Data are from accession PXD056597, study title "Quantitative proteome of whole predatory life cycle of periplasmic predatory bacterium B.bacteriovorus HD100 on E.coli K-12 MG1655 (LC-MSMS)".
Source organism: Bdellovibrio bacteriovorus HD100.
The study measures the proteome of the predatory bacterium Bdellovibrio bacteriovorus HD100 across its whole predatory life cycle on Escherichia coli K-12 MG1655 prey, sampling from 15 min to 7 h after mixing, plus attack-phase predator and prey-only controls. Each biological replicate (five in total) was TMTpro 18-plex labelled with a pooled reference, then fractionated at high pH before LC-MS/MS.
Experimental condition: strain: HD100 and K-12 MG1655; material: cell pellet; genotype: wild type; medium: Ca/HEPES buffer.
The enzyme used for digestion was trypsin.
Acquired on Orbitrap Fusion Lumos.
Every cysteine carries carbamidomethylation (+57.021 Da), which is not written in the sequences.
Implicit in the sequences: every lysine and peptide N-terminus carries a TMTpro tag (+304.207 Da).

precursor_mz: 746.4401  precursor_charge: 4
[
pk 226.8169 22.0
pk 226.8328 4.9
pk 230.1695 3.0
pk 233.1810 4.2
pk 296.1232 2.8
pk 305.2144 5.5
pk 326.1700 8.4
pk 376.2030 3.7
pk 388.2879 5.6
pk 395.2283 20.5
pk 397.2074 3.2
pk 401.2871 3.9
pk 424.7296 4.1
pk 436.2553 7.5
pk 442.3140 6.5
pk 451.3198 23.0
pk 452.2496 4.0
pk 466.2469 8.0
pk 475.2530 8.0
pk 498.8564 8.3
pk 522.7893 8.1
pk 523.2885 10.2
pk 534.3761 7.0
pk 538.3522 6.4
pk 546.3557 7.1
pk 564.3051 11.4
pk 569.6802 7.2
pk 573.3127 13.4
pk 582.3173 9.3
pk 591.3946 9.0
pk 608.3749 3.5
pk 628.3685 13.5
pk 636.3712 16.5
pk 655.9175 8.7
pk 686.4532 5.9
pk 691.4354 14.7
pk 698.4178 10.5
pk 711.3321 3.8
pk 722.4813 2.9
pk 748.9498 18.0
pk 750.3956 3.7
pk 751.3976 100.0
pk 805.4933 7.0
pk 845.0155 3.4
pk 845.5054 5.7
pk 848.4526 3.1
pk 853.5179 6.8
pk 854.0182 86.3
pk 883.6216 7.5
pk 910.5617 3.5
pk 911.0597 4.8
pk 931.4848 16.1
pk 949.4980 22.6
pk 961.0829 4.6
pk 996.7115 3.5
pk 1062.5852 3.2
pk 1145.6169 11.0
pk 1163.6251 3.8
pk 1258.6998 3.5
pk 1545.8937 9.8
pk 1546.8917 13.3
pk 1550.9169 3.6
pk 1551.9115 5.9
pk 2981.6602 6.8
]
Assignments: {"451.3198": "y1", "883.6216": "y2", "442.3140": "y2++", "996.7115": "y3", "498.8564": "y3++", "534.3761": "y4++", "591.3946": "y5++", "655.9175": "y6++", "691.4354": "y7++", "748.9498": "y8++", "805.4933": "y9++", "854.0182": "y10++", "569.6802": "y10+++", "910.5617": "y11++", "961.0829": "y12++", "436.2553": "b1", "523.2885": "b2", "636.3712": "b3", "751.3976": "b4", "848.4526": "b5", "949.4980": "b6", "1062.5852": "b7", "1163.6251": "b8", "845.0155": "y10-H2O++", "845.5054": "y10-NH3++", "931.4848": "b6-H2O", "1145.6169": "b8-H2O", "1258.6998": "b9-H2O", "608.3749": "a3", "326.1700": "internal IDP", "397.2074": "internal PLDA", "305.2144": "whole tag", "911.0597": "y11++ iso1"}
Peptide call: MSIDPTLTLPLDAENALKK
Chance of being right: 0.99
Mods: only the fixed ones; Monoisotopic mass: 2981.7293 Da; Bond coverage: 18 of 18; Source protein: Putative glycosyltransferase (Bd1696, Q6MMD9); Protein positions: 204-222; Protein's organism: Bdellovibrio bacteriovorus; Order taken from the database: none